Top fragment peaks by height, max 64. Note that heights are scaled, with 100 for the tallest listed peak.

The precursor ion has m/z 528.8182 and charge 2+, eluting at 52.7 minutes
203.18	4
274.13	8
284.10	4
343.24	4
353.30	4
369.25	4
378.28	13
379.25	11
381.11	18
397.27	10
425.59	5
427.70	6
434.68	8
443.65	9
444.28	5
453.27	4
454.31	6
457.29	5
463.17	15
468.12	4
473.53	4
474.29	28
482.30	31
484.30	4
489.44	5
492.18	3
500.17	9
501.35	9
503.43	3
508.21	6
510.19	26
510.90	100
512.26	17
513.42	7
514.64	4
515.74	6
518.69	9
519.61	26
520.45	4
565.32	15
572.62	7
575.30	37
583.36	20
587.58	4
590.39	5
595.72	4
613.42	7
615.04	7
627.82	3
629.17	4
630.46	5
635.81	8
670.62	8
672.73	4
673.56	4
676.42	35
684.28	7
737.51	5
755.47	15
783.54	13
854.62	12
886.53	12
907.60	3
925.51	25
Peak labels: 203.18: y2, 274.13: y3, 474.29: y5, 575.30: y6, 676.42: y7, 886.53: y9, 381.11: b4, 482.30: b5, 583.36: b6, 783.54: b8, 854.62: b9, 925.51: b10, 369.25: y4-H2O, 565.32: b6-H2O, 907.60: b10-H2O, 353.30: a4, 454.31: a5, 755.47: a8
Top candidate: GIPLTTSIAAL
Conf.: 0.99
Elemental formula: C48H85N11O15
Calculated mass: 1055.6227 Da
Precursor mass error: -0.8 ppm
Explained intensity: 40%
Bonds covered: 7 of 10
Peptide ends: one end was not made by the enzyme

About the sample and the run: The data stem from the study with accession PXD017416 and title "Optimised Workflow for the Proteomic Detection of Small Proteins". This one is from Bacillus subtilis subsp. subtilis str. 168. Sample conditions: strain: 168 trp+; material: cells (intracellular proteins); extract: Lys-C digest; method: LTQ Orbitrap Elite, CID. For these spectra the fragmentation method was CID. The fragment scans are low resolution (about ±0.5 m/z).